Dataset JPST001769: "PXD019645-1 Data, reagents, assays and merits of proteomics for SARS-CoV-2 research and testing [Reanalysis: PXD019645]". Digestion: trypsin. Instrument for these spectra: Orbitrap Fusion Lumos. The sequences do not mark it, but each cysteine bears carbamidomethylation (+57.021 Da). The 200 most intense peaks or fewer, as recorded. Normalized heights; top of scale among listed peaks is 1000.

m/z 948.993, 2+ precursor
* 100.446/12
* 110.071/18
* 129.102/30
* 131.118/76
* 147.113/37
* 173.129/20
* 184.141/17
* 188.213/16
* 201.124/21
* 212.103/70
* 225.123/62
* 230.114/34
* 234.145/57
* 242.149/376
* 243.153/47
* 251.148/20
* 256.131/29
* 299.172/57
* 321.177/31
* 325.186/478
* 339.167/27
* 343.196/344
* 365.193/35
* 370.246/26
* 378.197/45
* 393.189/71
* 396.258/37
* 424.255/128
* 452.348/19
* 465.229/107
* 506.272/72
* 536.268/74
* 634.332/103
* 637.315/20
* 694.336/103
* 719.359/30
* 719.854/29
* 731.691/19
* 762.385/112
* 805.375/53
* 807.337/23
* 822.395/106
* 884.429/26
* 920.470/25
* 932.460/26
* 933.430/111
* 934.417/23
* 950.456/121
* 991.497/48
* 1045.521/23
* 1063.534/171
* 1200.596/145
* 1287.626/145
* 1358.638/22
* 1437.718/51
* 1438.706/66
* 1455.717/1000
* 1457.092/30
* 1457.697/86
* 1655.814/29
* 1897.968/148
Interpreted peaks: y1 at 147.113 | y2 at 234.145 | y3 at 321.177 | y4 at 378.197 | y5 at 465.229 | y6 at 536.268 | y7 at 637.315 | y8 at 694.336 | y9 at 822.395 | y11 at 1063.534 | y12 at 1200.596 | y13 at 1287.626 | y15 at 1455.717 | b2 at 242.149 | b3 at 343.196 | y1-H2O at 129.102 | y9-NH3 at 805.375 | y10-NH3 at 933.430 | y11-H2O at 1045.521 | y15-H2O at 1437.718 | y15-H2O(2+) at 719.359 | b2-NH3 at 225.123 | b3-H2O at 325.186 | b4-H2O at 424.255 | int(TV-CO) at 173.129 | int(TV) at 201.124 | int(QT-H2O) at 212.103 | int(QT) at 230.114 | int(HL) at 251.148 | int(PAS) at 256.131 | int(PASH) at 393.189 | int(PASHL) at 506.272 | int(PASHLQ) at 634.332 | immonium H at 110.071 | b2 iso1 at 243.153
Likeliest peptide: IQTVPASHLQQGTASGSSK
Match confidence: 99%
Other candidates: none found
Modifications: none